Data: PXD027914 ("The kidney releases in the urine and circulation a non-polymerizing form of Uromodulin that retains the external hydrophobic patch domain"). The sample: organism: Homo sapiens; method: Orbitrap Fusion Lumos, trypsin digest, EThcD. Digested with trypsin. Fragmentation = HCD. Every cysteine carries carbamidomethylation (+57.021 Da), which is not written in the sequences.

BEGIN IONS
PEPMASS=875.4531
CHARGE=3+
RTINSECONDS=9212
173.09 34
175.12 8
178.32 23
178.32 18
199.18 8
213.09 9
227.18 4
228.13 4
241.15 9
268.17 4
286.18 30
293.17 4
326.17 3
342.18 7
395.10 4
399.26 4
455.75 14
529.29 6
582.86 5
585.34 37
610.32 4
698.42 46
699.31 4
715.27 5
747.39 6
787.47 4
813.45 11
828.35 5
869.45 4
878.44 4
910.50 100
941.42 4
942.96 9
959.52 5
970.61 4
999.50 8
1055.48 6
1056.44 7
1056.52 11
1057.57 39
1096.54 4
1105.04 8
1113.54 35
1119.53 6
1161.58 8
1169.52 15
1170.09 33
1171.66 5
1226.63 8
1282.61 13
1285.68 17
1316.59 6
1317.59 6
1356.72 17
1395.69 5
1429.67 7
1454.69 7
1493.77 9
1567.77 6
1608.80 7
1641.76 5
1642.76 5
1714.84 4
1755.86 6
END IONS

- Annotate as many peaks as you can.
  b2 (173.09); y1 (175.12); int IL-28 (199.18); int PD (213.09); int IL (227.18); int LN (228.13); b3-18 (268.17); b3 (286.18); y5(2+) (293.17); int PDL (326.17); int LNN (342.18); b4 (399.26); y8(2+) (455.75); y9(2+) (529.29); y5 (585.34); b6-17 (610.32); y6 (698.42); y13(2+) (747.39); y7 (813.45); precursor-18(3+) (869.45); y15(2+) (878.44); y8 (910.50); y16(2+) (942.96); y17(2+) (999.50); y18(2+) (1056.52); y9 (1057.57); y19-17(2+) (1105.04); y19(2+) (1113.54); y20-17(2+) (1161.58); y20(2+) (1170.09); y21(2+) (1226.63); y11 (1285.68); y12 (1356.72); b13 (1454.69); y13 (1493.77); b14 (1567.77); y14 (1608.80); b15 (1714.84); y15 (1755.86)

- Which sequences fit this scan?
  TAILNNLEFDHADIFPDLPAIER
Estimated confidence: 0.99

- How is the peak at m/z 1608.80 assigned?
  The ion y14 gives the peak at m/z 1608.80; it corresponds to the last 14 residues (DHADIFPDLPAIER), charge 1+.

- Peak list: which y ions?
  y1, y5, y6, y7, y8, y9, y11, y12, y13, y14, y15, y16, y17, y18, y19, y20 and y21.

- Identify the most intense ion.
  That peak, m/z 910.50, is y8: the last 8 residues (PDLPAIER), charge 1+.